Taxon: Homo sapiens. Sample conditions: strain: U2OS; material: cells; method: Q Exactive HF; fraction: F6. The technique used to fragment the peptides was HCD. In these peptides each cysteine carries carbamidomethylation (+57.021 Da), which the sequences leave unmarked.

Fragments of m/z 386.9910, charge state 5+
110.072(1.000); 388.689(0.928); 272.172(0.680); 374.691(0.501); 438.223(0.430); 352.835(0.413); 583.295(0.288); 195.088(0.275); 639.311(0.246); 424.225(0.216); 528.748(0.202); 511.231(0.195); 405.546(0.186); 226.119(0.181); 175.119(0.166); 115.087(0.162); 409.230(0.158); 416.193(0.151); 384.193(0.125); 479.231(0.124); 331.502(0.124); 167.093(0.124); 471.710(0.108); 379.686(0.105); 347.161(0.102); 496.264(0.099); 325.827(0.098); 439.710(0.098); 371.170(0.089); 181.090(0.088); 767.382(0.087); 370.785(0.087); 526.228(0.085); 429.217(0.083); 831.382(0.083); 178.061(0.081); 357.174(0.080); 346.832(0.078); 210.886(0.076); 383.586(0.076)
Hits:
  GHGHHIHVPQTM[+15.9949]SSHPR (confident)
Modifications: oxidation on M12 | Chemical formula: C81H123N31O23S | Calculated mass: 1929.9129 Da | Precursor error: +3.0 ppm | Share of listed intensity explained: 73% | Stretches of unproven order: G1-H2, G3-H5, P9-Q10, T11-M12
Assignments: imm H = 110.07 | b7++ = 388.69 | y2+ = 272.17 | b8++ = 438.22 | y9+++ = 352.84 | y5+ = 583.30 | b2+ = 195.09 | b6+ = 639.31 | y9++ = 528.75 | internal PQ = 226.12 | y1+ = 175.12 | y3+ = 409.23 | y7++ = 416.19 | y7-CH4SO++ = 384.19 | b13+++ = 479.23 | a2+ = 167.09 | y8-NH3++ = 471.71 | b7-H2O++ = 379.69 | y4+ = 496.26 | y7-CH4SO+ = 767.38 | b5+ = 526.23 | b8-H2O++ = 429.22 | y7+ = 831.38 | prec-NH3^5 = 383.59